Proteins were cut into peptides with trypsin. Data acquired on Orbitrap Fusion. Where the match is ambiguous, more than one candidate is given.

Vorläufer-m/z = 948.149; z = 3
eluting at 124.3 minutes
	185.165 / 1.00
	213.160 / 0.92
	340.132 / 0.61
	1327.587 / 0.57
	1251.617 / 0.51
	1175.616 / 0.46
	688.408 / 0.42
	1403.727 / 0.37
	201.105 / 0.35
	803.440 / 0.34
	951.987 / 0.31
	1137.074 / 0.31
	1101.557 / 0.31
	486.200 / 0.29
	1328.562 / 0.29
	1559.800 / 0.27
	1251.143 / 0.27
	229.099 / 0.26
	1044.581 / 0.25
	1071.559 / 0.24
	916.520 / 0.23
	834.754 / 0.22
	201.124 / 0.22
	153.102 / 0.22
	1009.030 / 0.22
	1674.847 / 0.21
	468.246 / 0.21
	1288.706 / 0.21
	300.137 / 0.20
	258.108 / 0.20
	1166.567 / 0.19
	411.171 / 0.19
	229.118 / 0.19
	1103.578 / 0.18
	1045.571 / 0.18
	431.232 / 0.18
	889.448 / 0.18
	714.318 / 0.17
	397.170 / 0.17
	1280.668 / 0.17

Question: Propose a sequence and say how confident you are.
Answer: LVEPMAGEIDLDGVDIMQLDQSGLRK (secure, 99%)

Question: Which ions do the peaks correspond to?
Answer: 688.408 is y6; 803.440 is y7; 916.520 is y8; 1044.581 is y9; 1175.616 is y10; 1288.706 is y11; 1403.727 is y12; 1559.800 is y14; 1674.847 is y15; 951.987 is y17++; 1101.557 is y20++; 1137.074 is y21++; 213.160 is b2; 185.165 is a2; 201.105 is int. PM-CO; 201.124 is int. VE-CO; 229.099 is int. PM; 229.118 is int. VE; 258.108 is int. AGE; 300.137 is int. PMA; 486.200 is int. PMAGE

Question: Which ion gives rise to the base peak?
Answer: m/z 185.165 is assigned as a2, that is, the first 2 residues (LV), charge 1+, minus CO.

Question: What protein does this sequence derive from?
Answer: Glutathione import ATP-binding protein GsiA (SPO2813, Q5LPN5, Ruegeria pomeroyi), residues 361 to 386.

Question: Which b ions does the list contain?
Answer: b2.

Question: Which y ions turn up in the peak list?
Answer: y6, y7, y8, y9, y10, y11, y12, y14, y15, y17, y20 and y21.